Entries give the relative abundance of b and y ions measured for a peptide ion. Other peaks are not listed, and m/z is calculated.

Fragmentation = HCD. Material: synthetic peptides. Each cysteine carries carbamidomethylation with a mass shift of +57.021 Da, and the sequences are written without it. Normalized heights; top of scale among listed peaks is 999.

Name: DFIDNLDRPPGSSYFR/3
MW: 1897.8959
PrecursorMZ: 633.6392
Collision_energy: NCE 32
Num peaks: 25
175.1190 145 y1
243.1290 61 y3++
263.1026 576 b2
358.6718 2 y6++
376.1867 65 b3
407.1981 69 y7++
455.7245 141 y8++
491.2137 28 b4
533.7751 317 y9++
572.2827 26 y4
591.2885 308 y10++
592.2908 31 b10++
605.2566 19 b5
647.8306 201 y11++
659.3148 3 y5
664.3175 12 b12++
704.8521 489 y12++
716.3362 23 y6
762.3655 999 y13++
813.3890 27 y7
818.9075 471 y14++
892.4418 23 y15++
910.4418 137 y8
989.4687 28 b8
1181.5698 3 y10

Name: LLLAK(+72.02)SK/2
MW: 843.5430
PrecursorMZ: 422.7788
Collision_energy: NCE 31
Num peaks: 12
147.1128 102 y1
227.1754 380 b2
234.1448 87 y2
309.6947 37 y5++
340.2595 14 b3
411.2966 5 b4
434.2609 190 y3
505.2980 357 y4
611.4127 1 b5
618.3821 999 y5
698.4447 3 b6
731.4662 297 y6

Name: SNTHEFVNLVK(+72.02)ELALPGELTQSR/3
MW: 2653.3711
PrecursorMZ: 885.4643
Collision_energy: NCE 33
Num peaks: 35
175.1190 51 y1
202.0822 14 b2
262.1510 17 y2
390.2096 16 y3
440.1888 17 b4
444.2327 97 y8++
465.2092 12 b8++
491.2572 39 y4
500.7747 14 y9++
521.7513 43 b9++
569.2314 39 b5
571.2855 20 b10++
604.3413 50 y5
657.3566 10 y12++
671.3435 59 b11++
716.2998 41 b6
733.3839 20 y6
735.8648 64 b12++
790.4053 79 y7
792.4069 16 b13++
815.3682 86 b7
887.4581 999 y8
929.4112 97 b8
1000.5422 187 y9
1042.4952 173 b9
1071.5793 190 y10
1141.5636 251 b10
1184.6633 66 y11
1313.7059 48 y12
1341.6797 25 b11
1470.7223 39 b12
1513.8220 25 y13
1583.8064 5 b13
1654.8435 17 b14
1767.9276 6 b15

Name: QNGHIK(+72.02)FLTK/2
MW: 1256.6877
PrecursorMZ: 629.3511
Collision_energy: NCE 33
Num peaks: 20
147.1128 681 y1
243.1088 111 b2
248.1605 999 y2
361.2445 225 y3
437.1891 103 b4
449.2325 57 b7++
479.7896 177 y7++
508.3004 337 y8++
508.3130 337 y4
550.2732 204 b5
565.3218 56 y9++
708.4291 545 y5
750.3893 88 b6
821.5131 462 y6
897.4577 82 b7
958.5720 106 y7
1010.5418 97 b8
1015.5935 315 y8
1111.5895 64 b9
1129.6365 62 y9

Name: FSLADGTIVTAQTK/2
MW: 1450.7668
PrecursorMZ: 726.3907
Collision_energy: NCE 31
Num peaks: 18
147.1128 999 y1
235.1077 274 b2
248.1605 125 y2
348.1918 109 b3
376.2191 110 y3
419.2289 25 b4
447.2562 173 y4
534.2559 26 b5
548.3038 447 y5
647.3723 281 y6
760.4564 253 y7
861.5040 56 y8
918.5255 118 y9
1033.5524 390 y10
1104.5895 382 y11
1204.6208 24 b12
1217.6736 66 y12
1305.6685 7 b13

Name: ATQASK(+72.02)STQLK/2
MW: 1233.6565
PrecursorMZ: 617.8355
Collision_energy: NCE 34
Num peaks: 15
147.1128 430 y1
173.0921 186 b2
260.1969 118 y2
301.1506 230 b3
330.1716 158 b6++
372.1878 99 b4
388.2554 96 y3
432.2453 98 y7++
489.3031 193 y4
576.3351 500 y5
582.3170 75 y10++
776.4512 226 y6
863.4833 868 y7
934.5204 999 y8
1062.5790 142 y9